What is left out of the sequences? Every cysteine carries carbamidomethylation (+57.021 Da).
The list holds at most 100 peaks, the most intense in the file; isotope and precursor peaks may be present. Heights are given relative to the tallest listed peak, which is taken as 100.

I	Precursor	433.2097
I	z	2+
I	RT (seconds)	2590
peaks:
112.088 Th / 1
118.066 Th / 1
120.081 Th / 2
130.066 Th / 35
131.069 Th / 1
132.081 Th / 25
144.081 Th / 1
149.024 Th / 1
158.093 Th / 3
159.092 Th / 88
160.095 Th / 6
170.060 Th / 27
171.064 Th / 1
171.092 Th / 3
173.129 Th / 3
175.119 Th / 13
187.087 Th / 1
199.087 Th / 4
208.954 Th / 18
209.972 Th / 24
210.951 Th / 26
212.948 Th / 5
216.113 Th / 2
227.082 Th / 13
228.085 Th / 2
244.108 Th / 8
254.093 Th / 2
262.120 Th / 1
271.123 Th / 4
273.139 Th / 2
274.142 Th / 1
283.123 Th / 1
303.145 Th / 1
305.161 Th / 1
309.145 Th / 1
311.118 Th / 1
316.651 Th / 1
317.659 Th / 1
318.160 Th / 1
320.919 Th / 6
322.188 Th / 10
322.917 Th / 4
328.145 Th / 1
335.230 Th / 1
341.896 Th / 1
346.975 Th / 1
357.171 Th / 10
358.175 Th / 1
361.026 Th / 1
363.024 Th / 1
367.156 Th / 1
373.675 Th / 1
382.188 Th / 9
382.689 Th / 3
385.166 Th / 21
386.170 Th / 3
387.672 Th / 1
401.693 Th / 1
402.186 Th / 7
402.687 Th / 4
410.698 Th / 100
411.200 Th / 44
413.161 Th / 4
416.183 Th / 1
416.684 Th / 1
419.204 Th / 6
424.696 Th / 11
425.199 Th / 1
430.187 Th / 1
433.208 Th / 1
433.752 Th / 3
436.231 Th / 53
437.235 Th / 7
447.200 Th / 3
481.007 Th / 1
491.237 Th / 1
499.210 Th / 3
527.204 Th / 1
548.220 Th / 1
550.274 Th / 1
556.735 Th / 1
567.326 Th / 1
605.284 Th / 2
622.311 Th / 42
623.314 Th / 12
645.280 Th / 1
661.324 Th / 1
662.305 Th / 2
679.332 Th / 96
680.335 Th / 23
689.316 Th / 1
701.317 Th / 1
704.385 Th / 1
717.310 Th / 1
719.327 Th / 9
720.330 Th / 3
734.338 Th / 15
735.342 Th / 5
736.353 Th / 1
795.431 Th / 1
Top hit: WGWNFR
Match confidence: 0.99
PTMs: none
Precursor error: +2.0 ppm
Backbone bonds with an ion: 5 of 5
Protein's organism: Homo sapiens
Observed mass: 864.405 Da
Order not fixed by the main ion series: none
Fragment ions: 175.119 [y1] | 322.188 [y2] | 436.231 [y3] | 622.311 [y4] | 679.332 [y5] | 244.108 [b2] | 430.187 [b3] | 158.093 [y1-NH3] | 305.161 [y2-NH3] | 419.204 [y3-NH3] | 605.284 [y4-NH3] | 303.145 [y4-NH3(2+)] | 662.305 [y5-NH3] | 527.204 [b4-NH3] | 216.113 [a2] | 424.696 [p-NH3(2+)] | 433.208 [p(2+)] | 262.120 [int. NF] | 112.088 [Imm-R-NH3] | 120.081 [Imm-F] | 159.092 [Imm-W] | 160.095 [Imm-W+i] | 425.199 [p-NH3(2+)+i] | 437.235 [y3+i] | 623.314 [y4+i] | 680.335 [y5+i]

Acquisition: Species: Homo sapiens. Sample details: strain: U2OS; material: cells; extract: SUMO-modified peptides enriched; method: Q Exactive HF, fractionated; fraction: fraction 6. Peptides were produced with trypsin as the protease. Fragmentation: HCD.